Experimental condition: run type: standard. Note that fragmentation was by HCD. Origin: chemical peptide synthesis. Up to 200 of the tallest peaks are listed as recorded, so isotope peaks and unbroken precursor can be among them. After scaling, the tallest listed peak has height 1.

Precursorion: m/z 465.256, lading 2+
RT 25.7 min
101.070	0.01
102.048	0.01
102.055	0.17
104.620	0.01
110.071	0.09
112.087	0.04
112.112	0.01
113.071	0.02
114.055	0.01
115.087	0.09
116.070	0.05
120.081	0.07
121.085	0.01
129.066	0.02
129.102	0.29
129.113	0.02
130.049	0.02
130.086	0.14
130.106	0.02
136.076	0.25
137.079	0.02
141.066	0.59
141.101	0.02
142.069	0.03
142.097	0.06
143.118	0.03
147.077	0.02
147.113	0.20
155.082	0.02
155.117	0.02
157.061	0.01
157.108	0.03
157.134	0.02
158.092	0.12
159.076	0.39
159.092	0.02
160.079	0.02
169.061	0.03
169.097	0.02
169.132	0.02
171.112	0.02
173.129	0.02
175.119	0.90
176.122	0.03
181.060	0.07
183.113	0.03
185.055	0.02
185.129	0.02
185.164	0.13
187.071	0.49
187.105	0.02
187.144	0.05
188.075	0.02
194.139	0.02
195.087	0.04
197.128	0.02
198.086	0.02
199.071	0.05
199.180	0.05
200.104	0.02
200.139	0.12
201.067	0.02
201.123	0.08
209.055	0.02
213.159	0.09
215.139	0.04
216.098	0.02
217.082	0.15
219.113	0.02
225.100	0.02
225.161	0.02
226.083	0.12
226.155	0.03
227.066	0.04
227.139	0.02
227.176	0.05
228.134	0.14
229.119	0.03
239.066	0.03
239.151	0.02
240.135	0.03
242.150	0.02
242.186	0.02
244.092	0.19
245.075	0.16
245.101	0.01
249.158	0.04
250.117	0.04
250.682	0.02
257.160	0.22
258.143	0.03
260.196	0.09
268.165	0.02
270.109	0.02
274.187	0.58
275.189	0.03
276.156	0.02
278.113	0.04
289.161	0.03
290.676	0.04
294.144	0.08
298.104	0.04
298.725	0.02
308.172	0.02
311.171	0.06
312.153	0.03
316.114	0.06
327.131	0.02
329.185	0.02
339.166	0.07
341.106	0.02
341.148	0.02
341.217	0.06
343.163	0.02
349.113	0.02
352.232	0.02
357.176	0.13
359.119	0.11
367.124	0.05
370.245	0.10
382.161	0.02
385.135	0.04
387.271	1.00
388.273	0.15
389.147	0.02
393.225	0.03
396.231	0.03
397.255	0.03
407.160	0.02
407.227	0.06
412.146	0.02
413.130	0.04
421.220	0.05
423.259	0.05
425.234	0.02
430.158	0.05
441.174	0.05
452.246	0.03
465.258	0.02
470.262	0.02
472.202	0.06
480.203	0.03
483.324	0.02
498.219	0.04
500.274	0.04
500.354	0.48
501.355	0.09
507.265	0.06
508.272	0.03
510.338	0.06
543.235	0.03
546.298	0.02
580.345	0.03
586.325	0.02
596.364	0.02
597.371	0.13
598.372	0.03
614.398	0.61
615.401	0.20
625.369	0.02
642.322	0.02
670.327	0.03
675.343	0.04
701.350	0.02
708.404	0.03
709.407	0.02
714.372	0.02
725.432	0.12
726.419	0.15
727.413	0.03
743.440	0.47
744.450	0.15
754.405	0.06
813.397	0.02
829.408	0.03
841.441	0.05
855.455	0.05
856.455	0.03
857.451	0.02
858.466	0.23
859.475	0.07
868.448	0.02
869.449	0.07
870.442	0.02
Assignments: y3 (387.271), y1 (175.119), y5 (614.398), y2 (274.187), b2 (187.071), y4 (500.354), y6 (743.440), a2 (159.076), y7 (858.466), y2-NH3 (257.160), y5 iso1 (615.401), internal EN (244.092), imm E (102.055), internal DE (245.075), internal DE-CO (217.082), y3 iso1 (388.273), y6 iso1 (744.450), y6-NH3 (726.419), internal NI (228.134), y5-NH3 (597.371), internal IV-CO (185.164), internal ENI (357.176), y1-NH3 (158.092), internal NI-CO (200.139), internal EN-H2O (226.083), y6-H2O (725.432), internal DEN (359.119), y3-NH3 (370.245), y4 iso1 (501.355), internal IV (213.159), y7 iso1 (859.475), internal ENI-H2O (339.166), b3 (316.114), internal NII (341.217), internal DENI (472.202), b4 (430.158), internal II (227.176), y7-NH3 2+ (421.220), y7-NH3 (841.441), internal II-CO (199.180), b4-NH3 (413.130), imm R-NH3 (112.087), b3-H2O (298.104), internal DE-H2O (227.066), y1 iso1 (176.122), y2 iso1 (275.189), b2-H2O (169.061), b5 (543.235), y1-H2O (157.108), y5-NH3 iso1 (598.372), b2 iso1 (188.075), internal ENII (470.262), y4-NH3 (483.324), b4-H2O (412.146), parent 2+ (465.258), internal EN-CO (216.098), y4 2+ (250.682), internal DEN-H2O (341.106), a2 iso1 (160.079), imm R (129.113)
Matches:
#1 ADENIIVR	99%
Mods: none
Chemical formula: C39H68N12O14
Intensity explained: 64%
Bond coverage: 7 of 7
Order taken from the database: none
Probable second peptide in the scan: VENYYLK (2+), giving y1 (147.113), b2 (229.119), y2 (260.196), b3 (343.163), y3 (423.259), y4 (586.325), y6 (829.408)